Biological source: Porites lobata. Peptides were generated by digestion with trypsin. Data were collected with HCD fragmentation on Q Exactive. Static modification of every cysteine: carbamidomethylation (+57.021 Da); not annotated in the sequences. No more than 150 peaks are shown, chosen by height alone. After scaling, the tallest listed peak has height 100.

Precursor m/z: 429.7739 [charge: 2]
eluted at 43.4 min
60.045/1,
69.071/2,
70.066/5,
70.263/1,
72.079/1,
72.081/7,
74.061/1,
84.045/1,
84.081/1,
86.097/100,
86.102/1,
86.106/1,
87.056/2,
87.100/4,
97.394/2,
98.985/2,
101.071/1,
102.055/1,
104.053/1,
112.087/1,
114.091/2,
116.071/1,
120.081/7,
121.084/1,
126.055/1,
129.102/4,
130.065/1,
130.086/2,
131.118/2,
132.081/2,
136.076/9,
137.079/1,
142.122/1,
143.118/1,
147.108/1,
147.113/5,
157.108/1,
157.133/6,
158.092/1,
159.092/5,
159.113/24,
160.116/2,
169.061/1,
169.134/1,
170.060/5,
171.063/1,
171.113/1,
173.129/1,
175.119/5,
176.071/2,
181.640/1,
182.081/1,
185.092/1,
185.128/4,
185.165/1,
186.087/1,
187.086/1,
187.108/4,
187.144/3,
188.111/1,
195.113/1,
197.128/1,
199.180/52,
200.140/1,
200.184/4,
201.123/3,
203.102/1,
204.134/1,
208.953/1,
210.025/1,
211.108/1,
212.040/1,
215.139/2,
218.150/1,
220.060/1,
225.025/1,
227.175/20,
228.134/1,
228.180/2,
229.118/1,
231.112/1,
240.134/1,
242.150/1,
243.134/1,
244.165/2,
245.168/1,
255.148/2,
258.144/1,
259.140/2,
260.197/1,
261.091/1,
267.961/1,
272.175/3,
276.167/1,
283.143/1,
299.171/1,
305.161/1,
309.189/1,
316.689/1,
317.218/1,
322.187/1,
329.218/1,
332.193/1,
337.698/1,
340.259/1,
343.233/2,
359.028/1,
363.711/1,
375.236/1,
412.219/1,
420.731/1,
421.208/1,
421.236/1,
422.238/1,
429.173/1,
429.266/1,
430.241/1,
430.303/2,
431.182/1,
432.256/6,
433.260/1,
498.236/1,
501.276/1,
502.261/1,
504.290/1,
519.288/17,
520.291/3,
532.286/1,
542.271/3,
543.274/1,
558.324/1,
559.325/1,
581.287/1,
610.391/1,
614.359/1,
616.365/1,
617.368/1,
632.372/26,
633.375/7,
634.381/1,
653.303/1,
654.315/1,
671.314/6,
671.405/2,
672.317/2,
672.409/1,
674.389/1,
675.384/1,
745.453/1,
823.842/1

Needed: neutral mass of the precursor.
First m/z − 1.00728, then × 2: 857.533 Da.

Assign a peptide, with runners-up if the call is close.
LIISGVTR
Match confidence: firm, 98%
Other contenders: n/a

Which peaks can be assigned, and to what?
y1 = 175.12; y2 = 276.17; y3 = 375.24; y4 = 432.26; y5 = 519.29; y6 = 632.37; y6 2+ = 316.69; y7 = 745.45; b2 = 227.18; b3 = 340.26; y1-H2O = 157.11; y1-NH3 = 158.09; y2-NH3 = 259.14; y5-H2O = 501.28; y5-NH3 = 502.26; y6-H2O = 614.36; a2 = 199.18; internal IS-CO = 173.13; internal IS = 201.12; internal ISG-H2O = 240.13; internal ISG = 258.14; S immonium = 60.05; V immonium = 72.08; T immonium = 74.06; L/I immonium = 86.10; R-NH3 immonium = 112.09; a2 iso1 = 200.18; b2 iso1 = 228.18; y4 iso1 = 433.26; y5 iso1 = 520.29; y6 iso1 = 633.38; y6 iso2 = 634.38

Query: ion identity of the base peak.
Identity of m/z 86.097: L/I immonium - the immonium ion of leucine or isoleucine.

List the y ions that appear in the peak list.
y1, y2, y3, y4, y5, y6 and y7.

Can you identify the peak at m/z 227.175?
m/z 227.175 is b2: the first 2 residues (LI), charge 1+.

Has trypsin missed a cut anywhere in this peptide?
There are none.